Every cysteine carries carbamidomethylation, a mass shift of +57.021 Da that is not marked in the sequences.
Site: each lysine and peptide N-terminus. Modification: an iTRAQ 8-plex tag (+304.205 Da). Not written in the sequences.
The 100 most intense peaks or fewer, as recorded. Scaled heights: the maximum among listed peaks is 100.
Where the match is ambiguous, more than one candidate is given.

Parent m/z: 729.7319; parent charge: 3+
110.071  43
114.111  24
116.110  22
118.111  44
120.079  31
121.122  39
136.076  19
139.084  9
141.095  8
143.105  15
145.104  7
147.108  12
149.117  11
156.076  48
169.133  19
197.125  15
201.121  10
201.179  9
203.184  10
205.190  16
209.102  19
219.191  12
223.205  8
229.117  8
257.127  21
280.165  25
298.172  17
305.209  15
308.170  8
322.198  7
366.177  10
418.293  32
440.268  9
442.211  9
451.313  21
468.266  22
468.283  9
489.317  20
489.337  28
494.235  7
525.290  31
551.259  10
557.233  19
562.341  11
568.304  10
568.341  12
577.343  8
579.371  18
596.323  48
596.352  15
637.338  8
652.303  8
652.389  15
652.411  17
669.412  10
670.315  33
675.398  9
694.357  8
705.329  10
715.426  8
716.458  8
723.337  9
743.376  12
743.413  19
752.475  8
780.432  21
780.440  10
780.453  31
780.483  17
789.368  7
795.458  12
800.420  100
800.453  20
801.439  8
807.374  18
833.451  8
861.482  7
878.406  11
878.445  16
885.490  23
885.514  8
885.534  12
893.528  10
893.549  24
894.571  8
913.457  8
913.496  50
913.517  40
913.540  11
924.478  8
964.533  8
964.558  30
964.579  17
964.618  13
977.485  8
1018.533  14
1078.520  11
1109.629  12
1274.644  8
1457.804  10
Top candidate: IAYQLAVEAESEQK [probable]
Mods: only the fixed ones; Formula: C83[13C]14H159N23[15N]2O31; Error: -14.0 ppm; Matched intensity: 22%; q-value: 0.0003; From protein: Coatomer subunit beta' (COPB2, A0ABI7XSD1); Position in protein: 656-669; Taxon: Felis catus; Neutral mass: 2186.174 Da; Order not shown by the fragments: V7-A9, S11-E12
Peak labels:
m/z 451.313: y1
m/z 579.371: y2
m/z 795.458: y4
m/z 924.478: y5
m/z 418.293: b1
m/z 489.337: b2
m/z 652.389: b3
m/z 780.453: b4
m/z 893.549: b5
m/z 964.579: b6
m/z 562.341: y2-NH3
m/z 136.076: Imm-Y
m/z 305.209: cleaved tag
m/z 114.111: reporter ion
m/z 116.110: reporter ion
m/z 118.111: reporter ion
m/z 121.122: reporter ion

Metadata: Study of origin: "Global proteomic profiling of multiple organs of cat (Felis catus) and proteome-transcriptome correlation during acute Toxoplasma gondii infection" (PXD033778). The specimen is from Felis catus. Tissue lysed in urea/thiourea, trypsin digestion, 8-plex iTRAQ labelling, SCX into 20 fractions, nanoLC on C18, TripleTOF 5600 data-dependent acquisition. Conditions of this sample: time: 7 days post-infection. The proteins had been digested by trypsin. Spectrometer: TripleTOF 5600.